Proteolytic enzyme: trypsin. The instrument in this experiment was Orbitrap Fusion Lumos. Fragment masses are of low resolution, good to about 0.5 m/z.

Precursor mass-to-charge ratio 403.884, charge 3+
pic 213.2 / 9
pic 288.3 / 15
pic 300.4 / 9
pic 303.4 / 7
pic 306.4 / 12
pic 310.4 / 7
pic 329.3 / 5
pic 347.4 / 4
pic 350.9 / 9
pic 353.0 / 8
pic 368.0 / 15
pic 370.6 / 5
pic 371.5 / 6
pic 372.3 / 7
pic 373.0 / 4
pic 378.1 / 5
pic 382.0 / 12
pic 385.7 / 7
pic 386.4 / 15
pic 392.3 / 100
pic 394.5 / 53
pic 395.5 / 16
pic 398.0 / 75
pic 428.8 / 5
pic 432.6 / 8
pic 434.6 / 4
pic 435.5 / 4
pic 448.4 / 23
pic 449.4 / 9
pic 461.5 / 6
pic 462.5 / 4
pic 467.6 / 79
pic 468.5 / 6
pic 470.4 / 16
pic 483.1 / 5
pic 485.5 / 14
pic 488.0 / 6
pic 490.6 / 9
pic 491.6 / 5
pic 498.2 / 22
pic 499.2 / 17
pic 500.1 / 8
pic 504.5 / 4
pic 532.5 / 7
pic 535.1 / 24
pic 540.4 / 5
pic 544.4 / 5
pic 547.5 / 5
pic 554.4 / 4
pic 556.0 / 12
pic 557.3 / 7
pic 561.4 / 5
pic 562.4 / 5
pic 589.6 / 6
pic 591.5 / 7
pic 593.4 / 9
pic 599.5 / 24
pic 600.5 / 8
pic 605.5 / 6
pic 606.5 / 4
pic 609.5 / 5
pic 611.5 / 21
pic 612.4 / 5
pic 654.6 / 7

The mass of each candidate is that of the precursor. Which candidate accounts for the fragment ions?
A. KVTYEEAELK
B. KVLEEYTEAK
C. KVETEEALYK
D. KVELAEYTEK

Selected: B, KVLEEYTEAK.

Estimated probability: 99%
Fragment ions: 398.0 parent-H2O+++ | 599.5 b5 | 448.4 y4 | 611.5 y5 | 470.4 b4 | 306.4 y5++ | 382.0 b6++ | 300.4 b5++ | 449.4 y4 M+1 | 600.5 b5 M+1 | 612.4 y5 M+1 | 347.4 y3